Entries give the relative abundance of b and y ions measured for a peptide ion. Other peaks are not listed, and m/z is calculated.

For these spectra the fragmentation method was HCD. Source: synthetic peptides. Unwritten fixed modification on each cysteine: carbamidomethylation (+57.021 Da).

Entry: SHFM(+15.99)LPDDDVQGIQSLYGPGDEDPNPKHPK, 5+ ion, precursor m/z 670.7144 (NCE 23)
147.113 (11) [y1+] 225.098 (6) [b2+] 244.166 (19) [y2+] 260.105 (3) [b4++] 365.173 (5) [b6++]
372.167 (4) [b3+] 381.224 (4) [y3+] 409.238 (31) [y7++] 444.218 (26) [y12+++] 463.225 (16) [y13+++]
480.200 (4) [b8++] 517.579 (5) [y14+++] 519.202 (12) [b4+] 531.272 (5) [y9++] 537.714 (14) [b9++]
587.248 (17) [b10++] 588.786 (3) [y10++] 606.372 (4) [y5+] 617.297 (16) [y11++] 626.971 (6) [y17+++]
632.286 (46) [b5+] 664.666 (31) [y18+++] 665.823 (76) [y12++] 679.788 (22) [b12++] 694.334 (100) [y13++]
726.359 (25) [y20+++] 736.330 (13) [b13++] 759.382 (9) [y21+++] 775.865 (80) [y14++] 817.468 (15) [y7+]
832.407 (17) [y15++] 843.875 (12) [b15++] 844.366 (15) [b7+] 875.923 (20) [y16++] 939.953 (9) [y17++]
1074.420 (22) [b9+] 1173.488 (8) [b10+]

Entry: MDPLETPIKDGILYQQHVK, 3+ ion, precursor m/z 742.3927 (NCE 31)
147.113 (14) [y1+] 246.181 (15) [y2+] 247.075 (37) [b2+] 344.127 (13) [b3+] 383.240 (22) [y3+]
401.714 (14) [y6++] 458.256 (22) [y7++] 511.299 (16) [y4+] 543.309 (3) [y9++] 586.254 (8) [b5+]
600.822 (3) [y10++] 639.357 (32) [y5+] 664.870 (24) [y11++] 712.379 (2) [b13++] 721.412 (4) [y12++]
769.938 (84) [y13++] 802.421 (86) [y6+] 820.462 (81) [y14++] 884.983 (76) [y15++] 915.505 (71) [y7+]
941.525 (52) [y16++] 990.052 (100) [y17++] 1028.589 (8) [y8+] 1047.565 (15) [y18++] 1085.610 (29) [y9+]
1197.582 (13) [b11+] 1200.637 (31) [y10+] 1310.666 (8) [b12+] 1328.732 (16) [y11+] 1441.816 (3) [y12+]
1538.869 (10) [y13+]

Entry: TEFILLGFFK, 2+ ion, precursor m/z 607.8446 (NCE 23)
147.113 (5) [y1+] 231.098 (100) [b2+] 294.181 (6) [y2+] 378.166 (39) [b3+] 441.250 (5) [y3+]
491.250 (18) [b4+] 492.799 (14) [y8++] 498.271 (30) [y4+] 557.321 (2) [y9++] 604.334 (13) [b5+]
611.355 (29) [y5+] 717.418 (5) [b6+] 724.439 (50) [y6+] 774.440 (2) [b7+] 837.523 (30) [y7+]
921.508 (2) [b8+] 984.592 (75) [y8+] 1113.634 (2) [y9+]